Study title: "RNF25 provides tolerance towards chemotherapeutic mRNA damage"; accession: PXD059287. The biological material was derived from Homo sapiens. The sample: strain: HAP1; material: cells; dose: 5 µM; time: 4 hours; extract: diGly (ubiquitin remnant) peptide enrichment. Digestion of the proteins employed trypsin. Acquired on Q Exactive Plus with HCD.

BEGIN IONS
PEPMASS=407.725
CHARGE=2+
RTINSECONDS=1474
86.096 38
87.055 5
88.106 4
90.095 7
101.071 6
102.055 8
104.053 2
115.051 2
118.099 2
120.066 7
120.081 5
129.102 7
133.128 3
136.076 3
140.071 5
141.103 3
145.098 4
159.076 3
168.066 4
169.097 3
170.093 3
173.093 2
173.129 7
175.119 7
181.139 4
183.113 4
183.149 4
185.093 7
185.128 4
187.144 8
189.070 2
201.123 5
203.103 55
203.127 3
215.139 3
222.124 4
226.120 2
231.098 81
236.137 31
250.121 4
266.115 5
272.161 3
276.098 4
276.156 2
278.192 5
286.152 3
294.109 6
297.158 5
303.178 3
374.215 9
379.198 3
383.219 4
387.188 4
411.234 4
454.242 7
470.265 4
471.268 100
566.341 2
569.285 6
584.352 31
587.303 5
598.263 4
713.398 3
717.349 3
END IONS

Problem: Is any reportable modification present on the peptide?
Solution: Modifications to report: none.

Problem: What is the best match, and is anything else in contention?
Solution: TELPAGAR
Certainty: 0.99

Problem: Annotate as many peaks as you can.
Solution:
- y5, 471.268
- b2, 231.098
- a2, 203.103
- L/I immonium, 86.096
- y6, 584.352
- y5²⁺, 236.137
- y4, 374.215
- E immonium, 102.055
- y1, 175.119
- y5-NH3, 454.242
- int. PAGA, 297.158
- y3, 303.178
- int. PA-CO, 141.103
- y7, 713.398
- int. PA, 169.097
- y3-NH3, 286.152
- int. PAG, 226.120

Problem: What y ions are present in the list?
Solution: y1, y3, y4, y5, y6 and y7.

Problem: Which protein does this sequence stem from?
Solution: Adenine nucleotide translocase lysine N-methyltransferase (ANTKMT, Q9BQD7), residues 163 to 170.